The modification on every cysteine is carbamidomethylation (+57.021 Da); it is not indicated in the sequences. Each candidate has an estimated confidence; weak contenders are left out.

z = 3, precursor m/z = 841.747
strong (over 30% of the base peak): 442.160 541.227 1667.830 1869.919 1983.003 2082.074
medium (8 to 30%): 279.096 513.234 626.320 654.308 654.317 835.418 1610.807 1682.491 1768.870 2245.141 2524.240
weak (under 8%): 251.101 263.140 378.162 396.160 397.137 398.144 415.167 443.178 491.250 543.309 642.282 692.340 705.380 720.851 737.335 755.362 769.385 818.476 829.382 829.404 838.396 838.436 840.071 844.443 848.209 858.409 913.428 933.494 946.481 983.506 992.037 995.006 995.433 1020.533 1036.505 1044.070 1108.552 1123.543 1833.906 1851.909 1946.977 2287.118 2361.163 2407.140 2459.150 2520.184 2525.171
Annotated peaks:
ion	m/z
a2	251.10
internal YV	263.14
b2	279.10
b3	442.16
internal DYVI	491.25
a4	513.23
b4	541.23
a5	626.32
b5	654.32
y13^2	692.34
y7	705.38
y14^2	720.85
b6	755.36
b7-H2O	838.40
b8	913.43
y9	933.49
y20-NH3^2	983.51
y16	1610.81
y17	1667.83
y18	1768.87
y19-H2O	1851.91
y19	1869.92
y20	1983.00
y21	2082.07
y22	2245.14
Sequence: YDYVITTGGIGPTHDDITADSIAK, 0.99
Elemental formula: C111H171N27O40; Theoretical neutral mass: 2522.2177 Da; Explained intensity: 76%; Bond coverage: 11 of 23; Protein: Competence/damage-inducible protein CinA (CCNA_02756, A0A0H3CBF9); Neutral mass: 2522.219 Da; Residues the ladder does not order: Y1-D2, G9-I10, P12-D15, D16-I17, T18-K24

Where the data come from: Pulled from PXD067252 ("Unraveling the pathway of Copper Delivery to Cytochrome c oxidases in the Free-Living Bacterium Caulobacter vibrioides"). The origin of the sample is Caulobacter vibrioides NA1000. Digestion: trypsin. Instrument used: timsTOF Pro.